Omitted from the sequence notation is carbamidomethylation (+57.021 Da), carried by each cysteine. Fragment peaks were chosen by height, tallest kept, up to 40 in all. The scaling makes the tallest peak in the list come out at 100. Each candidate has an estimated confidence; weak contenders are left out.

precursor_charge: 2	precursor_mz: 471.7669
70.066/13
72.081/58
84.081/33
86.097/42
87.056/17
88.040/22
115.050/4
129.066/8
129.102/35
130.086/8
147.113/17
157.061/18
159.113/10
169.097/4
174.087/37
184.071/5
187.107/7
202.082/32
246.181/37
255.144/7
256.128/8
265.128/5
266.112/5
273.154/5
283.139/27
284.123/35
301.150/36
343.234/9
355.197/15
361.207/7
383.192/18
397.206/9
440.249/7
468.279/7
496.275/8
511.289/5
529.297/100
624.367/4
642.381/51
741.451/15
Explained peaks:
70.066: immonium P
72.081: immonium V
84.081: immonium K-NH3
86.097: immonium L/I
87.056: a1
88.040: immonium D
129.102: y1-H2O
130.086: y1-NH3
147.113: y1
159.113: internal SV-CO
169.097: internal PA
174.087: a2
184.071: b2-H2O
187.107: internal SV
202.082: b2
246.181: y2
273.154: a3
283.139: b3-H2O
284.123: b3-NH3
301.150: b3
361.207: y3
383.192: internal PADV
397.206: b4-NH3
511.289: b5
529.297: y5
624.367: y6-H2O
642.381: y6
741.451: y7
Sequence: NSVLPADVK
Est. probability: 99%
Other candidates: none found
PTMs: none
Precursor mass error: +1.1 ppm
Cleavages seen: 7 of 8
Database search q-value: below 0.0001
Organism: Bacillus atrophaeus
Neutral mass: 941.519 Da
Order not shown by the fragments: N1-S2

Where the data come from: This one is from Bacillus atrophaeus ATCC 9372. Conditions of this sample: strain: ATCC 9372; material: spores; extract: SDS-PAGE single band, trypsin digest. Protease: trypsin. The spectra were recorded on Q Exactive HF.